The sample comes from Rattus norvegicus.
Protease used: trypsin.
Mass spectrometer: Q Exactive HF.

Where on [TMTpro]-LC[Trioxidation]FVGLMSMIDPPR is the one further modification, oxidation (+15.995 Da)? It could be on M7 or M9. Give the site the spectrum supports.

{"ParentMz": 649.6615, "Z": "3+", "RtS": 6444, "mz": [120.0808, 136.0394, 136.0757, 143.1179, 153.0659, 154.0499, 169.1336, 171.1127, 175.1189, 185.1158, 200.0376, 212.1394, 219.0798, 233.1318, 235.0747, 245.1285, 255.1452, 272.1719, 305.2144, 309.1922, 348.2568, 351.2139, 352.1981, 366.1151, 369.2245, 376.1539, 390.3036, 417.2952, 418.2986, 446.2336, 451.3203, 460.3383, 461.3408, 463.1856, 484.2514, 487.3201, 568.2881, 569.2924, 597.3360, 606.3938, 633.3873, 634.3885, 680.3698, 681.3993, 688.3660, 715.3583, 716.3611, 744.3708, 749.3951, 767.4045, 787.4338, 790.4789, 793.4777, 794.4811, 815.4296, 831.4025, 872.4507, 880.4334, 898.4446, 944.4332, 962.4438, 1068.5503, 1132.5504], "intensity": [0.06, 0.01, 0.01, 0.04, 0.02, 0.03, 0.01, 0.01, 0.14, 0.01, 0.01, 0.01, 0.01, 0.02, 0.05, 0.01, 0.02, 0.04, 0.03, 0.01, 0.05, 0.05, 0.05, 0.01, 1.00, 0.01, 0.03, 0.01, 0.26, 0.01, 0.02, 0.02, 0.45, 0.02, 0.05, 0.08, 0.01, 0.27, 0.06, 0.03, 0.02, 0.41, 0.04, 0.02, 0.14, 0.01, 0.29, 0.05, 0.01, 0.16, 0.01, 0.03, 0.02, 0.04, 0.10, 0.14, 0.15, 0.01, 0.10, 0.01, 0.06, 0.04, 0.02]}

y6 at 744.3708 and y7 at 831.4025 will fit M9 but will not fit M7. The site of modification is M9; the peptide is [TMTpro]-LC[Trioxidation]FVGLMSM[Oxidation]IDPPR.

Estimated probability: 0.90
Annotation:
| m/z | ion |
|---|---|
| 369.2245 | y3 |
| 716.3611 | b3 |
| 569.2924 | b2 |
| 418.2986 | b1 |
| 767.4045 | y7-CH4SO |
| 872.4507 | b5 |
| 175.1189 | y1 |
| 688.3660 | a3 |
| 831.4025 | y7 |
| 815.4296 | b4 |
| 898.4446 | y8-CH4SO |
| 597.3360 | y5 |
| 120.0808 | Imm-F |
| 962.4438 | y8 |
| 484.2514 | y4 |
| 352.1981 | y3-NH3 |
| 351.2139 | y3-H2O |
| 235.0747 | int SM[Oxidation] |
| 744.3708 | y6 |
| 1068.5503 | y10-CH4SO |
| 680.3698 | y6-CH4SO |
| 272.1719 | y2 |
| 143.1179 | int GL-CO |
| 390.3036 | a1 |
| 305.2144 | whole tag |
| 1132.5504 | y10 |
| 255.1452 | y2-NH3 |
| 463.1856 | int SM[Oxidation]ID |
| 219.0798 | int MS |
| 787.4338 | a4 |
| 376.1539 | int M[Oxidation]ID |
| 366.1151 | int MSM[Oxidation] |
| 185.1158 | y3^2 |
| 171.1127 | int GL |
| 944.4332 | y8-H2O |